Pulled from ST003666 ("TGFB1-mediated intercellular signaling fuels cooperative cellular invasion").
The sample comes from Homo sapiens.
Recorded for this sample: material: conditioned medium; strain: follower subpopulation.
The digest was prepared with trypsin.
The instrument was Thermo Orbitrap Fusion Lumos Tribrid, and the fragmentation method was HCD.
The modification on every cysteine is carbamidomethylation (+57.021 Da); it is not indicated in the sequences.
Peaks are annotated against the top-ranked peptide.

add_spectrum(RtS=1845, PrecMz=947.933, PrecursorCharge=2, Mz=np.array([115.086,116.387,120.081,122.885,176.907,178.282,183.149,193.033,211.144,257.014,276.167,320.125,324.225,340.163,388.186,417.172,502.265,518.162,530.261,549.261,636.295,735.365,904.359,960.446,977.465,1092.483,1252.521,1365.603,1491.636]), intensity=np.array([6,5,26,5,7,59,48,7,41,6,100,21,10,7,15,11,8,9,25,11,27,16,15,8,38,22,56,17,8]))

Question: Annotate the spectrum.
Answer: 276.167 (y2 +TR) | 549.261 (y5 +TGD) | 636.295 (y6 +S) | 735.365 (y7 +V) | 977.465 (y9 +NQ) | 1092.483 (y10 +D) | 1252.521 (y11 +C) | 1365.603 (y12 +I) | 320.125 (b3 +FGD) | 417.172 (b4 +P) | 530.261 (b5 +L) | 960.446 (y9-NH3) | 502.265 (a5) | 183.149 (int PL-CO) | 211.144 (int PL) | 324.225 (int PLI) | 120.081 (imm. F)

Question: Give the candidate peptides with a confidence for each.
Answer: FGDPLICDNQVSTGDTR [99%]